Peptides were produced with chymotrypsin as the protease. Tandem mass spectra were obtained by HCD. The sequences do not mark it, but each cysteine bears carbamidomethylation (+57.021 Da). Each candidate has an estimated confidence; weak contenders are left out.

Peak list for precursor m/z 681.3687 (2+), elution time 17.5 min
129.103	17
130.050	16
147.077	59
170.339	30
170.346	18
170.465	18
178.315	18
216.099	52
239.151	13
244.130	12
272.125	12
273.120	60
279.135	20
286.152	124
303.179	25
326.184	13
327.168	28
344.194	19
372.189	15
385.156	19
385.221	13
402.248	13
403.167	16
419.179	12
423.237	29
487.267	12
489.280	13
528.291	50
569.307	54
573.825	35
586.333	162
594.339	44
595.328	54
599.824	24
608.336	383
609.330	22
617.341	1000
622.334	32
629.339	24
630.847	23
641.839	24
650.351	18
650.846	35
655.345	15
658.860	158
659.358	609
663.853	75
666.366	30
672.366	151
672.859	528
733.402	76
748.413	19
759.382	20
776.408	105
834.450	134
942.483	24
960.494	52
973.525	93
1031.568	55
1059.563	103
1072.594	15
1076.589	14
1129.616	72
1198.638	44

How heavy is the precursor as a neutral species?
That works out to 1360.723 Da: (m/z − 1.00728) × 2.

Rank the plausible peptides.
TNGVRTFPSVRQ [very high, 99%]

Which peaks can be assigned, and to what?
  130.05 y(1)-17
  147.08 y(1)
  216.10 b(2)
  273.12 b(3)
  286.15 y(2)-17
  303.18 y(2)
  344.19 a(4)
  372.19 b(4)
  385.22 y(3)-17
  402.25 y(3)
  487.27 y(8)-17(2+)
  489.28 y(4)
  528.29 b(5)
  569.31 y(5)-17
  573.83 y(10)(2+)
  586.33 y(5)
  599.82 b(11)-17(2+)
  608.34 b(11)(2+)
  622.33 y(11)-17(2+)
  629.34 b(6)
  630.85 y(11)(2+)
  672.37 prec-18(2+)
  672.86 prec-17(2+)
  733.40 y(6)
  748.41 a(7)
  759.38 b(7)-17
  776.41 b(7)
  834.45 y(7)
  942.48 b(9)-18
  960.49 b(9)
  973.53 y(8)-17
  1031.57 a(10)
  1059.56 b(10)
  1072.59 y(9)-17
  1129.62 y(10)-17
  1198.64 b(11)-17

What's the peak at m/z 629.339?
The peak at m/z 629.339 is the ion b(6), which here means the first 6 residues (TNGVRT), charge 1+.

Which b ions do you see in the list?
b2, b3, b4, b5, b6, b7, b9, b10 and b11.

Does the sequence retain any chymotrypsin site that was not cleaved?
No.